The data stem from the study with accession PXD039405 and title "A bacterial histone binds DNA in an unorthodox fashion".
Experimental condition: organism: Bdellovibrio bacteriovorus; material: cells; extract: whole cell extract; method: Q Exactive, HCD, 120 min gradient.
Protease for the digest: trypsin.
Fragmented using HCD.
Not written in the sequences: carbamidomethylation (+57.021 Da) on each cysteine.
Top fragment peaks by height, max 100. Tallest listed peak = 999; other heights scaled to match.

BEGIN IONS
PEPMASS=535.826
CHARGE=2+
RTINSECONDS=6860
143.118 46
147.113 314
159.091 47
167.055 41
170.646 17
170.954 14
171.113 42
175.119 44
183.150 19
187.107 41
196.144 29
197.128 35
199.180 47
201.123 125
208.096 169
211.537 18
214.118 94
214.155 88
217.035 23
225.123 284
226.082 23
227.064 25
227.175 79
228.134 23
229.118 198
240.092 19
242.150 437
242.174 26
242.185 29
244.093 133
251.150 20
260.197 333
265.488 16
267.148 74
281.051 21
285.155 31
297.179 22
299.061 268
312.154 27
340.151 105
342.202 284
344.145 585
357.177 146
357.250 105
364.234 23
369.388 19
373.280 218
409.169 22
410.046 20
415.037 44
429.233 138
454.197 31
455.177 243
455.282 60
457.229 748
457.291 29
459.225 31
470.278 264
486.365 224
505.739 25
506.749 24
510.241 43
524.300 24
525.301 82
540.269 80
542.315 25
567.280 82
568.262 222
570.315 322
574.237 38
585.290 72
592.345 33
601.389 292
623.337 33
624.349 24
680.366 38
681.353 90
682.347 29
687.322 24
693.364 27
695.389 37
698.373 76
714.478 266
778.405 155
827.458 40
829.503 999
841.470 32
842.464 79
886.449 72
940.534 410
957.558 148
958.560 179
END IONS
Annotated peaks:
* 829.503 = y7
* 457.229 = int. DIDL
* 344.145 = int. DID
* 242.150 = b2
* 940.534 = y8-NH3
* 260.197 = y2
* 147.113 = y1
* 601.389 = y5
* 225.123 = b2-NH3
* 342.202 = int. IDL
* 714.478 = y6
* 470.278 = y8-H2O²⁺
* 486.365 = y4
* 568.262 = b5-NH3
* 373.280 = y3
* 229.118 = int. DI
* 958.560 = y8+i
* 957.558 = y8
* 357.177 = b3
* 244.093 = int. QD
* 201.123 = int. DI-CO
* 340.151 = b3-NH3
* 214.155 = a2
* 567.280 = b5-H2O
* 227.175 = int. LL
* 698.373 = b6
* 585.290 = b5
* 199.180 = int. LL-CO
* 680.366 = b6-H2O
* 242.185 = y2-H2O
Candidates, best first:
1. LQDIDLLIK (confidence 99%)
Share of listed intensity explained: 69% | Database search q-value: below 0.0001 | Neutral mass: 1069.637 Da | Residues whose order the peaks leave open: none